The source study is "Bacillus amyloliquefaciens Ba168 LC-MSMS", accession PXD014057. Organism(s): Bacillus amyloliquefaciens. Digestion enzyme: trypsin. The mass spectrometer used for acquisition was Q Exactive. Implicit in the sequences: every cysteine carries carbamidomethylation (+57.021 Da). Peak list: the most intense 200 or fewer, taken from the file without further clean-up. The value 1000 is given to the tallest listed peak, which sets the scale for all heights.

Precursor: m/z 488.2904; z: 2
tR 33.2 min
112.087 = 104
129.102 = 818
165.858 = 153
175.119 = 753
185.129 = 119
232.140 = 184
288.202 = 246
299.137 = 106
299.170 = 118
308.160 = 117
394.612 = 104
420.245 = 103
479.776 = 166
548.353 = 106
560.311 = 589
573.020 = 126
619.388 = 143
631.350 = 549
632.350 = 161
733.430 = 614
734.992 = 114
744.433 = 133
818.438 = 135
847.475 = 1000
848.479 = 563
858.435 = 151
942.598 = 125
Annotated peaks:
- 112.087: R-NH3 immonium
- 175.119: y1
- 185.129: internal-AI
- 288.202: y2
- 299.170: internal-NAI
- 479.776: prec-NH3^2+
- 548.353: y4
- 619.388: y5
- 733.430: y6
- 847.475: y7
- 848.479: y7 iso1
Ranked matches:
#1 KNNAIFLR: 0.99
PTMs: none
Explained intensity: 52%
Bonds covered: 6 of 7
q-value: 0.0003
Protein match: CotO family spore coat protein (PV946_10690, A0AAP4DID0)
Taxon: Bacillus amyloliquefaciens
Observed mass: 974.566 Da
Stretches of unproven order: I5-F6